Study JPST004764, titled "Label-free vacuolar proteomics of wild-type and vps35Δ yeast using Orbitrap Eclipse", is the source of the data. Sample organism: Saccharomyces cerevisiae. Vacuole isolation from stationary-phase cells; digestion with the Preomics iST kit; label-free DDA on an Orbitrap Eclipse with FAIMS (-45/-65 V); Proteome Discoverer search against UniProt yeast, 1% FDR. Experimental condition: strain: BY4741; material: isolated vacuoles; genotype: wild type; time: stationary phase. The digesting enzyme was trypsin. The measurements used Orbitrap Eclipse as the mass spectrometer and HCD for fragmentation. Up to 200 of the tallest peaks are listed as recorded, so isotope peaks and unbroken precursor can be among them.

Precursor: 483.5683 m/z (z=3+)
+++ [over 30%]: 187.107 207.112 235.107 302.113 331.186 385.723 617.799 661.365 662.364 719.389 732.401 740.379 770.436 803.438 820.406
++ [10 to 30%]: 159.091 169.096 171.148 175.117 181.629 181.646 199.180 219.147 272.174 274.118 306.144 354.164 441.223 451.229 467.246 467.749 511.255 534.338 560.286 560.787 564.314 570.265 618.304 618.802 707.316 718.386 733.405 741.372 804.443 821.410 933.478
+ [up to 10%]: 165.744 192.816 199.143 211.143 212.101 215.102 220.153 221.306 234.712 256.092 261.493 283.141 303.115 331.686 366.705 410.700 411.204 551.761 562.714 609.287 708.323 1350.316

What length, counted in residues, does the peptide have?
Length: 11 residues.

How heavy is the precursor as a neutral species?
1447.683 Da, obtained as 3 × (m/z − 1.00728).

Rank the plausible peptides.
* DVDWILHEHER - near certain, 99%

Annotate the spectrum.
187.107 a2, 820.406 y6, 617.799 y9++, 707.316 y5, 618.304 y9++ isotope, 467.246 y7++, 570.265 y4, 560.286 y8++, 933.478 y7, 175.117 y1, 821.410 y6 isotope, 354.164 y5++, 618.802 y9++ 2nd isotope, 441.223 y3, 467.749 y7++ isotope, 560.787 y8++ isotope, 159.091 imm. W, 410.700 y6++, 708.323 y5 isotope, 411.204 y6++ isotope, 215.102 b2, 609.287 y9-NH3++

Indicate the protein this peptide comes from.
Uncharacterized transporter YDR338C (YDR338C, Q05497), residues 116 to 126.

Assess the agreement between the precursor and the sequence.
Taking 483.5688 as the calculated m/z, the error equals -0.9 ppm.

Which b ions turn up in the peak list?
b2.

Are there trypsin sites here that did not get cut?
Zero.